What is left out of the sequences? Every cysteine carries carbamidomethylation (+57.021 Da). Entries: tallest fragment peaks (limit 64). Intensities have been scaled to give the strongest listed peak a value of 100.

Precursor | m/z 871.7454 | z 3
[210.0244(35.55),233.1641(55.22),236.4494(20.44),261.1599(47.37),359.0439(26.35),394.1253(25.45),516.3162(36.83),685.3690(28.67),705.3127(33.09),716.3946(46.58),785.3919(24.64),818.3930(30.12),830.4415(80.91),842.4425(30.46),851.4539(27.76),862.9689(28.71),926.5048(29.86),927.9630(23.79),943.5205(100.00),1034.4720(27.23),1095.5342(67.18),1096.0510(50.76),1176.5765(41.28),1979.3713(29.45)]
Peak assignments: y4 = 516.3162 | y6 = 716.3946 | y7 = 830.4415 | y8 = 943.5205 | b7 = 705.3127 | b8 = 818.3930 | b10 = 1034.4720 | y8-17 = 926.5048 | int(YDD) = 394.1253
ID: SSKSAEDLTDGSYDDVLNAEQLQK, 0.90
PTMs: none | Chemical formula: C108H173N29O46 | Intensity explained: 43% | Precursor neutral mass: 2612.214 Da | Order not fixed by the main ion series: S1-D7, T9-D10, G11-V16, A19-E20, Q21-K24

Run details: The study covers Homo sapiens and Mus musculus. Digestion protease: trypsin. MS/MS acquired on Q Exactive.